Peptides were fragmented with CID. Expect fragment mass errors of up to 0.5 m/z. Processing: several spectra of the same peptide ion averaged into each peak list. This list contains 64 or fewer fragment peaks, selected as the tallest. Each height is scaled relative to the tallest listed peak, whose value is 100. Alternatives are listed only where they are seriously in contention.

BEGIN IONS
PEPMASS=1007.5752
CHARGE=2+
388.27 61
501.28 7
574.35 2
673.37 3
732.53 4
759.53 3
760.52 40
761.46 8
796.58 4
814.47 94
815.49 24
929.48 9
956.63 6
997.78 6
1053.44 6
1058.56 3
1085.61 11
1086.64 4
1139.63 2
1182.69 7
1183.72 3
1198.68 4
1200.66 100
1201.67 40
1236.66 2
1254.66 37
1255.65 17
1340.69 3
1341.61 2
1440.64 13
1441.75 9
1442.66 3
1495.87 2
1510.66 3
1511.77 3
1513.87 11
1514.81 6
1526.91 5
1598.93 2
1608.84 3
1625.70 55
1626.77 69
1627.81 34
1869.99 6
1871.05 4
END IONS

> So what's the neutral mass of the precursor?
In daltons, 2013.136, from (m/z − 1.00728) × 2.

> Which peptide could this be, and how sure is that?
(itraq4)-TIEK(itraq4)PVEDPSELPK(itraq4)
Posterior probability: 0.99

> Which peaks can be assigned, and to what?
- 388.27: y2
- 501.28: y3
- 732.53: a4
- 760.52: b4
- 761.46: b4 isotope
- 796.58: y6-H2O
- 814.47: y6
- 815.49: y6 isotope
- 929.48: y7
- 956.63: b6
- 1058.56: y8
- 1085.61: b7
- 1086.64: b7 isotope
- 1139.63: y9-H2O
- 1182.69: b8-H2O
- 1200.66: b8
- 1201.67: b8 isotope
- 1236.66: y10-H2O
- 1254.66: y10
- 1255.65: y10 isotope
- 1495.87: b11-H2O
- 1513.87: b11
- 1514.81: b11 isotope
- 1526.91: y11
- 1608.84: b12-H2O
- 1626.77: b12
- 1627.81: b12 isotope

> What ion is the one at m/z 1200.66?
Peak at m/z 1200.66, assigned b8: the first 8 residues (TIEKPVED), charge 1+.

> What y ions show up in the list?
y2, y3, y6, y7, y8, y10 and y11.

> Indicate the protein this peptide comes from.
Glutamine synthetase, chloroplastic/mitochondrial (GLN2, Q43127), residues 97 to 110.